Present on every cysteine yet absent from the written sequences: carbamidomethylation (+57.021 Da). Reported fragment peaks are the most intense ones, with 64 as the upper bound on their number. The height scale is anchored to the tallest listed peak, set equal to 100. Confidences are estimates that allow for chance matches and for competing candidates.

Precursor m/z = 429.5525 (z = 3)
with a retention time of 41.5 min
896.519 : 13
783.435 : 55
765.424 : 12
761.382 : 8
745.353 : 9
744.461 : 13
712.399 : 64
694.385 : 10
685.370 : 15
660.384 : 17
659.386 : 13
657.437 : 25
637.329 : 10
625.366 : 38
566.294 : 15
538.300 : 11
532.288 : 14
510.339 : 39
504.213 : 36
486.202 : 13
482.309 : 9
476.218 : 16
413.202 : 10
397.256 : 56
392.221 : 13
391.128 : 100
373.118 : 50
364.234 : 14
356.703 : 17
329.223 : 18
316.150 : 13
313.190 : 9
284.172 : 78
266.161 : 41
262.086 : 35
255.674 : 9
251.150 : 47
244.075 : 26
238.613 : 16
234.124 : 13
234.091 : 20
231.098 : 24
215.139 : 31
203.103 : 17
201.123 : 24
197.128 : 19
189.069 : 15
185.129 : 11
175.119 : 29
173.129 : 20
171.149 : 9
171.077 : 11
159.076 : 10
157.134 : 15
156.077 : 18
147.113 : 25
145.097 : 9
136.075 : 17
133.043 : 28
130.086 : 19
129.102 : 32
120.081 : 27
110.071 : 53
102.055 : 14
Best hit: CTEIASDILHK (0.99)
Modifications: only the fixed ones
Elemental formula: C54H91N15O19S
Monoisotopic mass: 1285.6336 Da
Error: +1.6 ppm
Explained intensity: 71%
Backbone bonds with an ion: 9 of 10
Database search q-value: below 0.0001
Assignments:
896.519 : 13 "y8"
783.435 : 55 "y7"
765.424 : 12 "y7-H2O"
761.382 : 8 "?"
745.353 : 9 "?"
744.461 : 13 "?"
712.399 : 64 "y6"
694.385 : 10 "y6-H2O"
685.370 : 15 "?"
660.384 : 17 "?"
659.386 : 13 "?"
657.437 : 25 "?"
637.329 : 10 "?"
625.366 : 38 "y5"
566.294 : 15 "?"
538.300 : 11 "?"
532.288 : 14 "?"
510.339 : 39 "y4"
504.213 : 36 "b4"
486.202 : 13 "b4-H2O"
482.309 : 9 "?"
476.218 : 16 "a4"
413.202 : 10 "?"
397.256 : 56 "y3"
392.221 : 13 "y7++"
391.128 : 100 "b3"
373.118 : 50 "b3-H2O"
364.234 : 14 "internal ILH"
356.703 : 17 "y6++"
329.223 : 18 "?"
316.150 : 13 "internal SDI"
313.190 : 9 "y5++"
284.172 : 78 "y2"
266.161 : 41 "y2-H2O"
262.086 : 35 "b2"
255.674 : 9 "y4++"
251.150 : 47 "internal LH"
244.075 : 26 "b2-H2O"
238.613 : 16 "?"
234.124 : 13 "?"
234.091 : 20 "a2"
231.098 : 24 "internal TE"
215.139 : 31 "?"
203.103 : 17 "internal TE-CO"
201.123 : 24 "?"
197.128 : 19 "?"
189.069 : 15 "?"
185.129 : 11 "internal IA"
175.119 : 29 "?"
173.129 : 20 "?"
171.149 : 9 "?"
171.077 : 11 "?"
159.076 : 10 "internal AS"
157.134 : 15 "internal IA-CO"
156.077 : 18 "?"
147.113 : 25 "y1"
145.097 : 9 "?"
136.075 : 17 "?"
133.043 : 28 "a1"
130.086 : 19 "y1-NH3"
129.102 : 32 "y1-H2O"
120.081 : 27 "?"
110.071 : 53 "H immonium"
102.055 : 14 "E immonium"

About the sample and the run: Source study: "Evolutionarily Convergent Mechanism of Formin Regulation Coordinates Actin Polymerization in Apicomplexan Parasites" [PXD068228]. The sample was taken from Toxoplasma gondii ME49. Experimental condition: strain: ME49; extract: in-gel tryptic digest. Proteolytic enzyme: trypsin. Spectra were acquired on Orbitrap Eclipse.